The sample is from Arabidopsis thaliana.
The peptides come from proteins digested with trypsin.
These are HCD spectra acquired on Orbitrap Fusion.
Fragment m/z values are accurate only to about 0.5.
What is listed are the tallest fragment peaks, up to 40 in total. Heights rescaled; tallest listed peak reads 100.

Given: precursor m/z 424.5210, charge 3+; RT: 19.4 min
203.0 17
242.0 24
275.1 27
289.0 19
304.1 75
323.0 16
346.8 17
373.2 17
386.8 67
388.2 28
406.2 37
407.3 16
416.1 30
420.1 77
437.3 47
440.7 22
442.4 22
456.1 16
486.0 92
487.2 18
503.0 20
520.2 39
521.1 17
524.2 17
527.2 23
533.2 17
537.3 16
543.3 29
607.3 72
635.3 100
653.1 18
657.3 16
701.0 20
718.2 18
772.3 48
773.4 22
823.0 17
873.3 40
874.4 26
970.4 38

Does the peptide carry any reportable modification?
None.

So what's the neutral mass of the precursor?
M = (m/z − 1.00728) × 3 = 1270.541 Da.

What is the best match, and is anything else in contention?
VSDPTHDSEER
Estimated confidence: 0.99

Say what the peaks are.
304.1 is y2, 386.8 is y6^2, 416.1 is y3-NH3, 420.1 is b8^2, 437.3 is y7^2, 486.0 is y8^2, 520.2 is y4, 521.1 is y4 isotope, 543.3 is y9^2, 635.3 is y5, 772.3 is y6, 773.4 is y6 isotope, 873.3 is y7, 874.4 is y7 isotope, 970.4 is y8

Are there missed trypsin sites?
It has none.